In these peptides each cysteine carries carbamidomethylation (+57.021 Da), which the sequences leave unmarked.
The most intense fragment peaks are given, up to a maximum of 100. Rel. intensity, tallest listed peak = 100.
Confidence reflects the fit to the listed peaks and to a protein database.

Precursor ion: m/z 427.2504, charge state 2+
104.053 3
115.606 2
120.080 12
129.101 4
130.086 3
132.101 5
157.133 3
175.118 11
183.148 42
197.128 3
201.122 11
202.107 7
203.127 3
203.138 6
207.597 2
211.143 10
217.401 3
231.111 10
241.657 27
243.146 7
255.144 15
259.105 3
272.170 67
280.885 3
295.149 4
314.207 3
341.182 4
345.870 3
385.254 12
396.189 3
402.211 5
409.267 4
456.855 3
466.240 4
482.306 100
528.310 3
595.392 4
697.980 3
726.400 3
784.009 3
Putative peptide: KNEPIPR
Match probability: 0.95
Modified residues: none
Theoretical neutral mass: 852.4818 Da
Precursor mass error: +5.3 ppm
Matched intensity: 69%
Cleavages seen: 5 of 6
Source protein: Uncharacterized protein LOC116291913 (LOC116291913, A0A6P8HGN3)
Residues: 221-227
Measured neutral mass: 852.486 Da
Residues the ladder does not order: K1-N2
Fragment matches: {"y1": 175.118, "y2": 272.170, "y3": 385.254, "y4": 482.306, "y4(2+)": 241.657, "b2": 243.146, "y2-17": 255.144, "internal PI-28": 183.148, "internal PI": 211.143}

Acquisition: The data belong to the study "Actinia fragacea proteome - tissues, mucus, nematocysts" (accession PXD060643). Species sampled: Actinia fragacea. Sample conditions: extract: SDT buffer protein extract, trypsin digest. Digestion: trypsin. MS/MS acquired on Q Exactive HF.